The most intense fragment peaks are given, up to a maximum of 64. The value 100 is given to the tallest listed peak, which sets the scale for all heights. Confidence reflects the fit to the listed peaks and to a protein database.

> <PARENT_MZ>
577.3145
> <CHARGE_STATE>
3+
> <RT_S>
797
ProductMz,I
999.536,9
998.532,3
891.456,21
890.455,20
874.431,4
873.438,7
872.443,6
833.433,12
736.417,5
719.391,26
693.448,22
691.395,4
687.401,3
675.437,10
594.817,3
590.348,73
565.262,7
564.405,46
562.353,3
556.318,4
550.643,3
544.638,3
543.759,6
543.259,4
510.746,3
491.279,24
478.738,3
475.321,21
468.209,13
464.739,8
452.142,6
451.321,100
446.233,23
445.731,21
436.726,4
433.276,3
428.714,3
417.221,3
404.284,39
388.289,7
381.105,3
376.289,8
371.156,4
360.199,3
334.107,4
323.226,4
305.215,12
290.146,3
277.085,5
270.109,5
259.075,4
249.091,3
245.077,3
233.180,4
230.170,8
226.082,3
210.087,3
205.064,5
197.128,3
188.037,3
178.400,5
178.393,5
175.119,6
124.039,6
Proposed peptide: (tmtpro)-VADENGM(ox)ELK(tmtpro)
Estimated confidence: very strong, 99%
Runners-up: n/a
Modified residues: a TMTpro tag on the N-terminus, oxidation on M7 and a TMTpro tag on K10; Monoisotopic mass: 1728.9213 Da; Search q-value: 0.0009; Order not shown by the fragments: none
Identified fragments:
- y1, 451.32
- b3, 590.35
- y2, 564.41
- b1, 404.28
- b4, 719.39
- y3, 693.45
- b2, 475.32
- b6 isotope, 891.46
- b6, 890.46
- intact tag, 305.22
- b5, 833.43
- y3-H2O, 675.44
- a1, 376.29
- b6-H2O, 872.44
- int M(ox)E, 277.09
- int GM(ox), 205.06
- a4, 691.40
- int GM(ox)E, 334.11
- int M(ox)E-H2O, 259.08
- a3, 562.35
- int DE, 245.08
- int M(ox)E-CO, 249.09

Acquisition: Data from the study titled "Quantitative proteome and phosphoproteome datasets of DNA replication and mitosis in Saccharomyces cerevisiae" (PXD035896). The origin of the sample is Saccharomyces cerevisiae. Peptides were generated by digestion with trypsin. Fragmentation by HCD.